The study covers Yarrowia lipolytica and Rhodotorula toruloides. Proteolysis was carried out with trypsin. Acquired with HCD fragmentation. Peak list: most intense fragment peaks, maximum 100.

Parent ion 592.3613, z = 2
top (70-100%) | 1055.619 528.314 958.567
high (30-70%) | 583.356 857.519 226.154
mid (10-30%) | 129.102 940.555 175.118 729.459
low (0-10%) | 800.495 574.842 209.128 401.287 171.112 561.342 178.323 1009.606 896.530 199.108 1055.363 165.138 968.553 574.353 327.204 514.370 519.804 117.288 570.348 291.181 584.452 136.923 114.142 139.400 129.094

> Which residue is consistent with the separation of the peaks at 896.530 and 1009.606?
They sit 113.076 apart, and that matches leucine or isoleucine (L/I) (residue mass 113.084).

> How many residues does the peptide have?
Length: 11 residues.

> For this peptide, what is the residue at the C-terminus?
R, that is, arginine.

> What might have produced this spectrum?
#1 KPTGANTLLLR | near certain

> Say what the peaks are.
175.118 y(1) +R | 401.287 y(3) +LL | 514.370 y(4) +L | 729.459 y(6) +NT | 800.495 y(7) +A | 857.519 y(8) +G | 958.567 y(9) +T | 1055.619 y(10) +P | 528.314 y(10)++ | 226.154 b(2) +KP | 327.204 b(3) +T | 896.530 b(9) | 1009.606 b(10) +L | 940.555 y(9)-H2O | 519.804 y(10)-NH3++ | 209.128 b(2)-NH3 | 583.356 precursor-H2O++ | 171.112 int. PT-CO | 199.108 int. PT

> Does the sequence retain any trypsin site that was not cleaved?
Count: 0.

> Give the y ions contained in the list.
y1, y3, y4, y6, y7, y8, y9 and y10.

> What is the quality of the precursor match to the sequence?
The error is -0.3 ppm, given a calculated m/z of 592.3615.